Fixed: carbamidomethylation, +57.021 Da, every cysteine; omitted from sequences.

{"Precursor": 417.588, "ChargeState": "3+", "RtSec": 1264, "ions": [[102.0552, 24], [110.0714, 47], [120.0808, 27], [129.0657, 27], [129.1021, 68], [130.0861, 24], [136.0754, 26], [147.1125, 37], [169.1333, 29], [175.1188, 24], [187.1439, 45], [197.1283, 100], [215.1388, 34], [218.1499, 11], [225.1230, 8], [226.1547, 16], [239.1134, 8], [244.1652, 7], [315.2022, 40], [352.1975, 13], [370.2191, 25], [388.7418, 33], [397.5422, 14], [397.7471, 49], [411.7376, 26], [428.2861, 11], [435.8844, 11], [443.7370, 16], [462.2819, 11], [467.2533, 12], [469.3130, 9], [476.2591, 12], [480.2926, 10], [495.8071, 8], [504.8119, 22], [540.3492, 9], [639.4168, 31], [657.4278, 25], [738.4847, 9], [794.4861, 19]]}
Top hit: EITIHTKLPAK, very strong
PTMs: none
Formula: C57H99N15O16
Calculated monoisotopic mass: 1249.7394 Da
Explained intensity: 53%
Backbone bonds with an ion: 7 of 10
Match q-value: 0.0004
Precursor neutral mass: 1249.742 Da
Order taken from the database: E1-I2, T3-I4, T6-K7
Interpreted peaks:
  129.1021 y1-H2O
  397.7471 y7^2+
  110.0714 imm H
  315.2022 y3
  147.1125 y1
  215.1388 a2
  388.7418 y7-H2O^2+
  639.4168 y6-H2O
  657.4278 y6
  102.0552 a1
  130.0861 y1-NH3
  504.8119 y9^2+
  794.4861 y7
  352.1975 internal TIH
  428.2861 y4
  218.1499 y2
  480.2926 internal IHTK
  495.8071 y9-H2O^2+
  239.1134 internal HT
  225.1230 b2-H2O

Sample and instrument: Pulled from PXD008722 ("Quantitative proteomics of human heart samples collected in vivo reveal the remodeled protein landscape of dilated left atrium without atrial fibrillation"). Organism(s): Homo sapiens. Proteolysis: trypsin. Instrument and fragmentation method: Q Exactive, HCD.